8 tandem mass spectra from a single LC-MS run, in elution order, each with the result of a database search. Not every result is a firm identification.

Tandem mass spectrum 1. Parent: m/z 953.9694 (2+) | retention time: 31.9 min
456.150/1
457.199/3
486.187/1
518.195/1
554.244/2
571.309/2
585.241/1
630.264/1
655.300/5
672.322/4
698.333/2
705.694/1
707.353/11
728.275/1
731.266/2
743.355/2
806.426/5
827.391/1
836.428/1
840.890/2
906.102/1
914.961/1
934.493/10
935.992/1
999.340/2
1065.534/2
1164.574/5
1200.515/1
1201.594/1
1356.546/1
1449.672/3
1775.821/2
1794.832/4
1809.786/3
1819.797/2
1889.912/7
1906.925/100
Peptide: ILDDNTATEGAVSSQ(deam)LSGK
Match probability: 80%
Peak identities:
456.150/1 = unassigned
457.199/3 = unassigned
486.187/1 = unassigned
518.195/1 = unassigned
554.244/2 = b5-NH3
571.309/2 = unassigned
585.241/1 = unassigned
630.264/1 = unassigned
655.300/5 = b6-NH3
672.322/4 = b6
698.333/2 = unassigned
705.694/1 = unassigned
707.353/11 = y7
728.275/1 = unassigned
731.266/2 = unassigned
743.355/2 = b7
806.426/5 = y8
827.391/1 = b8-NH3
836.428/1 = unassigned
840.890/2 = y17^2+
906.102/1 = unassigned
914.961/1 = unassigned
934.493/10 = y10
935.992/1 = unassigned
999.340/2 = unassigned
1065.534/2 = unassigned
1164.574/5 = y12
1200.515/1 = unassigned
1201.594/1 = unassigned
1356.546/1 = unassigned
1449.672/3 = unassigned
1775.821/2 = y18-H2O
1794.832/4 = unassigned
1809.786/3 = unassigned
1819.797/2 = unassigned
1889.912/7 = unassigned
1906.925/100 = precursor

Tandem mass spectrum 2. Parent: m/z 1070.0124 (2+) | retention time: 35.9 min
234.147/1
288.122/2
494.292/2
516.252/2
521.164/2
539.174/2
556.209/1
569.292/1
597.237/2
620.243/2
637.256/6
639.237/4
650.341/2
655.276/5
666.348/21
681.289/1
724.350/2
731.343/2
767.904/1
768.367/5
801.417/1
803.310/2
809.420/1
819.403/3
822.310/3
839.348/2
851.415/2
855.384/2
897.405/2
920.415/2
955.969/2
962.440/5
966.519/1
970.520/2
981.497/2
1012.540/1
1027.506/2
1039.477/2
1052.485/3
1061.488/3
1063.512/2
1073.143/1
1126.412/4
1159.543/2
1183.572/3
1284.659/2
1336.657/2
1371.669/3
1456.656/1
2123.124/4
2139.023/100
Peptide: TDAD(-h2o)GNVISTTTTDVPTSFSK
Match probability: 75%
Alternatives: T(-h2o)DADGNVISTTTTDVPTSFSK 5%
Peak identities for the first candidate:
234.147/1 = y2
288.122/2 = b3
494.292/2 = unassigned
516.252/2 = unassigned
521.164/2 = unassigned
539.174/2 = b6-NH3
556.209/1 = b6
569.292/1 = y5
597.237/2 = unassigned
620.243/2 = unassigned
637.256/6 = b7-H2O
639.237/4 = unassigned
650.341/2 = unassigned
655.276/5 = b7
666.348/21 = y6
681.289/1 = unassigned
724.350/2 = unassigned
731.343/2 = unassigned
767.904/1 = unassigned
768.367/5 = b8
801.417/1 = unassigned
803.310/2 = unassigned
809.420/1 = unassigned
819.403/3 = unassigned
822.310/3 = unassigned
839.348/2 = unassigned
851.415/2 = unassigned
855.384/2 = b9
897.405/2 = unassigned
920.415/2 = unassigned
955.969/2 = unassigned
962.440/5 = unassigned
966.519/1 = unassigned
970.520/2 = unassigned
981.497/2 = y9
1012.540/1 = unassigned
1027.506/2 = unassigned
1039.477/2 = b11-H2O
1052.485/3 = unassigned
1061.488/3 = precursor-NH3^2+
1063.512/2 = unassigned
1073.143/1 = unassigned
1126.412/4 = unassigned
1159.543/2 = unassigned
1183.572/3 = y11
1284.659/2 = y12
1336.657/2 = unassigned
1371.669/3 = y13
1456.656/1 = b15-NH3
2123.124/4 = unassigned
2139.023/100 = precursor

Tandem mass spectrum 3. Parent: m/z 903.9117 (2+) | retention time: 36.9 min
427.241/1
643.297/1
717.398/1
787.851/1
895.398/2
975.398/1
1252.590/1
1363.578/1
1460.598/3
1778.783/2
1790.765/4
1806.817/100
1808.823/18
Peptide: SPIEESFYDNAANLSK and a sodium ion in place of a proton (+21.982 Da), position not fixed by the fragments
Match probability: 40%
Peak identities:
427.241/1 = unassigned
643.297/1 = b6
717.398/1 = y7
787.851/1 = unassigned
895.398/2 = precursor-NH3^2+
975.398/1 = unassigned
1252.590/1 = unassigned
1363.578/1 = y12-NH3
1460.598/3 = b13
1778.783/2 = unassigned
1790.765/4 = unassigned
1806.817/100 = precursor
1808.823/18 = unassigned

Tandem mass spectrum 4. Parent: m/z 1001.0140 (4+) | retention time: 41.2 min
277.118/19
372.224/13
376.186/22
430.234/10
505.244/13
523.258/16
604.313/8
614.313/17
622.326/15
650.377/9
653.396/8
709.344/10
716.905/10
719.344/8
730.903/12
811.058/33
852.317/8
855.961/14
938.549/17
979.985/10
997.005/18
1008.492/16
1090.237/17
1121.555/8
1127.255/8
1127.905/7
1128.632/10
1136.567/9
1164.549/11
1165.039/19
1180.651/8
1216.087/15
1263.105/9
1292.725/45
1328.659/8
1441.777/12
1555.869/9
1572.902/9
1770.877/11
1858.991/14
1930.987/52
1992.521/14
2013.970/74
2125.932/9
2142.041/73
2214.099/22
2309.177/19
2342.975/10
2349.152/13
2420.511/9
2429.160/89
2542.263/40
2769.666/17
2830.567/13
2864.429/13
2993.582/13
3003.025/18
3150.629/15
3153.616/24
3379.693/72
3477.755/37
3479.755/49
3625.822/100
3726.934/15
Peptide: EFVFVNNGTKPLIITNAQGSC(cam)GC(cam)TVPTSPKEPIAPGAK via the M+1 peak
Match probability: 45%
Alternatives: EFVFVNNGTKPLIITN(deam)AQGSC(cam)GC(cam)TVPTSPKEPIAPGAK 30%; EFVFVNNGTKPLIITNAQ(deam)GSC(cam)GC(cam)TVPTSPKEPIAPGAK 10%
Peak identities for the first candidate:
277.118/19 = b2
372.224/13 = y4
376.186/22 = b3
430.234/10 = unassigned
505.244/13 = b4-H2O
523.258/16 = b4
604.313/8 = b5-H2O
614.313/17 = unassigned
622.326/15 = b5
650.377/9 = unassigned
653.396/8 = y7
709.344/10 = unassigned
716.905/10 = unassigned
719.344/8 = b6-NH3
730.903/12 = unassigned
811.058/33 = unassigned
852.317/8 = unassigned
855.961/14 = unassigned
938.549/17 = unassigned
979.985/10 = unassigned
997.005/18 = unassigned
1008.492/16 = b9
1090.237/17 = unassigned
1121.555/8 = unassigned
1127.255/8 = unassigned
1127.905/7 = unassigned
1128.632/10 = unassigned
1136.567/9 = b10
1164.549/11 = unassigned
1165.039/19 = unassigned
1180.651/8 = unassigned
1216.087/15 = unassigned
1263.105/9 = unassigned
1292.725/45 = y13
1328.659/8 = unassigned
1441.777/12 = b13-H2O
1555.869/9 = b14-NH3
1572.902/9 = b14
1770.877/11 = b33-NH3^2+
1858.991/14 = b17
1930.987/52 = unassigned
1992.521/14 = unassigned
2013.970/74 = y20
2125.932/9 = unassigned
2142.041/73 = y21
2214.099/22 = unassigned
2309.177/19 = unassigned
2342.975/10 = unassigned
2349.152/13 = unassigned
2420.511/9 = unassigned
2429.160/89 = unassigned
2542.263/40 = unassigned
2769.666/17 = unassigned
2830.567/13 = unassigned
2864.429/13 = y28
2993.582/13 = unassigned
3003.025/18 = unassigned
3150.629/15 = y31
3153.616/24 = unassigned
3379.693/72 = unassigned
3477.755/37 = y34
3479.755/49 = unassigned
3625.822/100 = unassigned
3726.934/15 = unassigned

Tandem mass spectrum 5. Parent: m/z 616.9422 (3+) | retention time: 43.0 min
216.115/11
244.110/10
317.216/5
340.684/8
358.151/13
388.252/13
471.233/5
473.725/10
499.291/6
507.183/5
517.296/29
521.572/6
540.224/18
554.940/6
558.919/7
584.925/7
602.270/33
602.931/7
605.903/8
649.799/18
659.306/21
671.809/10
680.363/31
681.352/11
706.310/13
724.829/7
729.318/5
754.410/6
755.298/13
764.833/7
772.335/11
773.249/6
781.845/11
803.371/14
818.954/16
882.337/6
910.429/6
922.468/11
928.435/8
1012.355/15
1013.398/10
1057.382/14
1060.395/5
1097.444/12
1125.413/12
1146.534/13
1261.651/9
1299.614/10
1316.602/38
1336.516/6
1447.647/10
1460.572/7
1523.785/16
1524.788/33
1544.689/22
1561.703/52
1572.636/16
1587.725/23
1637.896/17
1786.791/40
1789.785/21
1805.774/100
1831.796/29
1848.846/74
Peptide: GWNMGGTAQELYEAGIK, carrying an aluminium ion in place of three protons (+23.958 Da) at an undetermined site
Match probability: 40%
Peak identities:
216.115/11 = a2
244.110/10 = b2
317.216/5 = y3
340.684/8 = y6^2+
358.151/13 = b3
388.252/13 = y4
471.233/5 = unassigned
473.725/10 = y8^2+
499.291/6 = y5-H2O
507.183/5 = unassigned
517.296/29 = y5
521.572/6 = unassigned
540.224/18 = unassigned
554.940/6 = unassigned
558.919/7 = unassigned
584.925/7 = unassigned
602.270/33 = unassigned
602.931/7 = unassigned
605.903/8 = unassigned
649.799/18 = unassigned
659.306/21 = unassigned
671.809/10 = y13-H2O^2+
680.363/31 = y6
681.352/11 = unassigned
706.310/13 = unassigned
724.829/7 = unassigned
729.318/5 = unassigned
754.410/6 = unassigned
755.298/13 = unassigned
764.833/7 = unassigned
772.335/11 = unassigned
773.249/6 = unassigned
781.845/11 = unassigned
803.371/14 = y15^2+
818.954/16 = unassigned
882.337/6 = unassigned
910.429/6 = unassigned
922.468/11 = unassigned
928.435/8 = y8-H2O
1012.355/15 = unassigned
1013.398/10 = unassigned
1057.382/14 = unassigned
1060.395/5 = unassigned
1097.444/12 = unassigned
1125.413/12 = unassigned
1146.534/13 = unassigned
1261.651/9 = unassigned
1299.614/10 = unassigned
1316.602/38 = unassigned
1336.516/6 = unassigned
1447.647/10 = unassigned
1460.572/7 = unassigned
1523.785/16 = unassigned
1524.788/33 = unassigned
1544.689/22 = unassigned
1561.703/52 = unassigned
1572.636/16 = unassigned
1587.725/23 = y15-H2O
1637.896/17 = unassigned
1786.791/40 = unassigned
1789.785/21 = unassigned
1805.774/100 = unassigned
1831.796/29 = unassigned
1848.846/74 = unassigned

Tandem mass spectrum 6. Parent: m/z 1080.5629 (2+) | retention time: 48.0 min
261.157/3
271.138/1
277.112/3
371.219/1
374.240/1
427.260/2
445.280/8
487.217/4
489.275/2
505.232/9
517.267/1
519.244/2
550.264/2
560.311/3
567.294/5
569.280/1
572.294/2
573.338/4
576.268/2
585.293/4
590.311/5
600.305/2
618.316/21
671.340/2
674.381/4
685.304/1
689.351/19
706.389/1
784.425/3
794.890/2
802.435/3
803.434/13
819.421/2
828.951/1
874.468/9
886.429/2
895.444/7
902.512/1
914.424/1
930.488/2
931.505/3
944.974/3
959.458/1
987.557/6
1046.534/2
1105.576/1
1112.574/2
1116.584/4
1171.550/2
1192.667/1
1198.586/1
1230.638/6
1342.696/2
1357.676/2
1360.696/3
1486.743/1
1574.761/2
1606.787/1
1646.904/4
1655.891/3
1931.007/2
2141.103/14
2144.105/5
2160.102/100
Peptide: EVFEIALQNEIAETQAINK
Match probability: 75%
Peak identities:
261.157/3 = y2
271.138/1 = unassigned
277.112/3 = unassigned
371.219/1 = unassigned
374.240/1 = y3
427.260/2 = unassigned
445.280/8 = y4
487.217/4 = b4-H2O
489.275/2 = int(VFEI)
505.232/9 = b4
517.267/1 = unassigned
519.244/2 = unassigned
550.264/2 = unassigned
560.311/3 = unassigned
567.294/5 = unassigned
569.280/1 = unassigned
572.294/2 = unassigned
573.338/4 = y5
576.268/2 = unassigned
585.293/4 = unassigned
590.311/5 = unassigned
600.305/2 = b5-H2O
618.316/21 = b5
671.340/2 = b6-H2O
674.381/4 = y6
685.304/1 = unassigned
689.351/19 = b6
706.389/1 = unassigned
784.425/3 = b7-H2O
794.890/2 = unassigned
802.435/3 = b7
803.434/13 = y7
819.421/2 = unassigned
828.951/1 = unassigned
874.468/9 = y8
886.429/2 = unassigned
895.444/7 = unassigned
902.512/1 = unassigned
914.424/1 = unassigned
930.488/2 = b8
931.505/3 = unassigned
944.974/3 = unassigned
959.458/1 = unassigned
987.557/6 = y9
1046.534/2 = unassigned
1105.576/1 = unassigned
1112.574/2 = unassigned
1116.584/4 = y10
1171.550/2 = unassigned
1192.667/1 = unassigned
1198.586/1 = unassigned
1230.638/6 = y11
1342.696/2 = unassigned
1357.676/2 = unassigned
1360.696/3 = unassigned
1486.743/1 = b13
1574.761/2 = unassigned
1606.787/1 = unassigned
1646.904/4 = unassigned
1655.891/3 = y15
1931.007/2 = unassigned
2141.103/14 = unassigned
2144.105/5 = unassigned
2160.102/100 = unassigned

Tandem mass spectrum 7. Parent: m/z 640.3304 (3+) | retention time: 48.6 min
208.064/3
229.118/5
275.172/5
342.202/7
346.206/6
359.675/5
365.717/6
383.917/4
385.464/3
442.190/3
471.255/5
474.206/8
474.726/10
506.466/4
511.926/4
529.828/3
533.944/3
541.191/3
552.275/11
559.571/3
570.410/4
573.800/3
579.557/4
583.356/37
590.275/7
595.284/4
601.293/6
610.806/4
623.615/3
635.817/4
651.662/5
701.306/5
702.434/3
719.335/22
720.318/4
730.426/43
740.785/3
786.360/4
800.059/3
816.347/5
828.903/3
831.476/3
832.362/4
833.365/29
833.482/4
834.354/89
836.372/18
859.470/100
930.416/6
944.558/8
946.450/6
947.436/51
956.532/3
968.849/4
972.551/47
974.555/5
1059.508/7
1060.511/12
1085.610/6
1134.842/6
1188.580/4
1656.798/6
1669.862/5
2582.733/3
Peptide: RALELFELIDEN(deam)EAAGK
Match probability: 98%
Peak identities:
208.064/3 = unassigned
229.118/5 = int(ID)
275.172/5 = y3
342.202/7 = int(LID)
346.206/6 = y4
359.675/5 = unassigned
365.717/6 = b6^2+
383.917/4 = unassigned
385.464/3 = unassigned
442.190/3 = unassigned
471.255/5 = unassigned
474.206/8 = unassigned
474.726/10 = unassigned
506.466/4 = unassigned
511.926/4 = unassigned
529.828/3 = unassigned
533.944/3 = unassigned
541.191/3 = unassigned
552.275/11 = unassigned
559.571/3 = unassigned
570.410/4 = unassigned
573.800/3 = unassigned
579.557/4 = unassigned
583.356/37 = b5
590.275/7 = y6
595.284/4 = y11^2+
601.293/6 = unassigned
610.806/4 = unassigned
623.615/3 = unassigned
635.817/4 = unassigned
651.662/5 = unassigned
701.306/5 = y7-H2O
702.434/3 = a6
719.335/22 = unassigned
720.318/4 = unassigned
730.426/43 = b6
740.785/3 = unassigned
786.360/4 = unassigned
800.059/3 = unassigned
816.347/5 = y8-H2O
828.903/3 = unassigned
831.476/3 = a7
832.362/4 = unassigned
833.365/29 = unassigned
833.482/4 = unassigned
834.354/89 = y8
836.372/18 = unassigned
859.470/100 = b7
930.416/6 = y9-NH3
944.558/8 = a8
946.450/6 = unassigned
947.436/51 = y9
956.532/3 = unassigned
968.849/4 = unassigned
972.551/47 = b8
974.555/5 = unassigned
1059.508/7 = unassigned
1060.511/12 = y10
1085.610/6 = unassigned
1134.842/6 = unassigned
1188.580/4 = unassigned
1656.798/6 = unassigned
1669.862/5 = unassigned
2582.733/3 = unassigned

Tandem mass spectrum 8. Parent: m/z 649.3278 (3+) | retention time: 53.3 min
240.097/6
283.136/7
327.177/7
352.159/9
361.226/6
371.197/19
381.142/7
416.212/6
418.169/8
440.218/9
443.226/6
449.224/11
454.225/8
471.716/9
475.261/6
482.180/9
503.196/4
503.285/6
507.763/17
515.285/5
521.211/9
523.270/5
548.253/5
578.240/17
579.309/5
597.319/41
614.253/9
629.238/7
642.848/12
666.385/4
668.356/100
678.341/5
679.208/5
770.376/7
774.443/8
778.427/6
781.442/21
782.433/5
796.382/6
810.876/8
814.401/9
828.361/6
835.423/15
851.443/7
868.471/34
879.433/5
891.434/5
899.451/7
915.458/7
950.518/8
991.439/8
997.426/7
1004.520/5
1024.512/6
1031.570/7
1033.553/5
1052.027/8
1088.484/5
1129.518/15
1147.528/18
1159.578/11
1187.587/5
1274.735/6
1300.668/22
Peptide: TSLNPAETTYSIAGFFAR
Match probability: 90%
Peak identities:
240.097/6 = unassigned
283.136/7 = unassigned
327.177/7 = unassigned
352.159/9 = unassigned
361.226/6 = unassigned
371.197/19 = unassigned
381.142/7 = unassigned
416.212/6 = b4
418.169/8 = unassigned
440.218/9 = unassigned
443.226/6 = unassigned
449.224/11 = unassigned
454.225/8 = unassigned
471.716/9 = unassigned
475.261/6 = unassigned
482.180/9 = unassigned
503.196/4 = unassigned
503.285/6 = unassigned
507.763/17 = y9-NH3^2+
515.285/5 = unassigned
521.211/9 = unassigned
523.270/5 = y4-NH3
548.253/5 = unassigned
578.240/17 = unassigned
579.309/5 = unassigned
597.319/41 = y5
614.253/9 = unassigned
629.238/7 = unassigned
642.848/12 = unassigned
666.385/4 = unassigned
668.356/100 = y6
678.341/5 = unassigned
679.208/5 = unassigned
770.376/7 = unassigned
774.443/8 = unassigned
778.427/6 = unassigned
781.442/21 = y7
782.433/5 = unassigned
796.382/6 = b8-H2O
810.876/8 = unassigned
814.401/9 = b8
828.361/6 = unassigned
835.423/15 = unassigned
851.443/7 = y8-NH3
868.471/34 = y8
879.433/5 = unassigned
891.434/5 = unassigned
899.451/7 = unassigned
915.458/7 = b9
950.518/8 = unassigned
991.439/8 = unassigned
997.426/7 = unassigned
1004.520/5 = unassigned
1024.512/6 = unassigned
1031.570/7 = unassigned
1033.553/5 = unassigned
1052.027/8 = unassigned
1088.484/5 = unassigned
1129.518/15 = unassigned
1147.528/18 = b11-H2O
1159.578/11 = unassigned
1187.587/5 = unassigned
1274.735/6 = unassigned
1300.668/22 = unassigned

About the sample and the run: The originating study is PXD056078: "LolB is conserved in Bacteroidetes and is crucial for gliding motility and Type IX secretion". The sample is from Flavobacterium johnsoniae. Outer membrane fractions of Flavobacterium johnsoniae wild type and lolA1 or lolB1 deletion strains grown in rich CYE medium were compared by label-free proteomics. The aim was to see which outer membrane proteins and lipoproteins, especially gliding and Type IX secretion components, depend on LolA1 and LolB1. The peptides come from proteins digested with trypsin. Mass spectrometer used: timsTOF Pro.